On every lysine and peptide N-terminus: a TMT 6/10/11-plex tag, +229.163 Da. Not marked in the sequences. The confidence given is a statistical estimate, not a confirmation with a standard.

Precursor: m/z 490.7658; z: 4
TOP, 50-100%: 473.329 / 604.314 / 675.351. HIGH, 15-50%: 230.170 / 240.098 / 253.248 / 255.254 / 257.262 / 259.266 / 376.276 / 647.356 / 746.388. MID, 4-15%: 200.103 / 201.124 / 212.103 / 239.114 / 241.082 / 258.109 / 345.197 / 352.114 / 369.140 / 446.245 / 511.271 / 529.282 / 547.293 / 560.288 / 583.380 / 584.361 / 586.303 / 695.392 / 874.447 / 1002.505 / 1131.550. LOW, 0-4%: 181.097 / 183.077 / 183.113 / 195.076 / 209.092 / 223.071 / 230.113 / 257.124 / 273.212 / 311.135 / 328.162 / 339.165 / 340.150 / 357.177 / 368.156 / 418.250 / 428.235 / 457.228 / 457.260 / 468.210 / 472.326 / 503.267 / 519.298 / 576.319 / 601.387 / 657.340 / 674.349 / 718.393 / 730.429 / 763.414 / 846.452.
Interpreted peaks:
m/z 376.276: y1 +K
m/z 473.329: y2 +P
m/z 601.387: y3 +Q
m/z 730.429: y4 +E
m/z 345.197: b1 +D
m/z 446.245: b2 +T
m/z 547.293: b3 +T
m/z 604.314: b4 +G
m/z 675.351: b5 +A
m/z 746.388: b6 +A
m/z 874.447: b7 +Q
m/z 1002.505: b8 +Q
m/z 1131.550: b9 +E
m/z 583.380: y3-H2O
m/z 584.361: y3-NH3
m/z 428.235: b2-H2O
m/z 529.282: b3-H2O
m/z 586.303: b4-H2O
m/z 657.340: b5-H2O
m/z 418.250: a2
m/z 519.298: a3
m/z 576.319: a4
m/z 647.356: a5
m/z 718.393: a6
m/z 846.452: a7
m/z 200.103: internal-AQ
m/z 212.103: internal-TGA-H2O
m/z 230.113: internal-TGA
m/z 240.098: internal-QE-H2O
m/z 257.124: internal-QQ
m/z 258.109: internal-QE
m/z 328.162: internal-AQQ
m/z 339.165: internal-QEV-H2O
m/z 357.177: internal-QEV
m/z 230.170: cleaved tag
Match: DTTGAAQQEVEQPK, 99%
Error: +1.3 ppm | Bonds covered: 13 of 13 | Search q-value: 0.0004 | Observed mass: 1959.034 Da | Order not shown by the fragments: none

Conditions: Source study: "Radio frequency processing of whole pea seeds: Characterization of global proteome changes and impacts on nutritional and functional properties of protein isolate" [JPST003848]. Organism(s): Lathyrus oleraceus subsp. oleraceus. The sample: material: seed protein isolate. The proteins underwent trypsin digestion. Spectra were acquired on Q Exactive.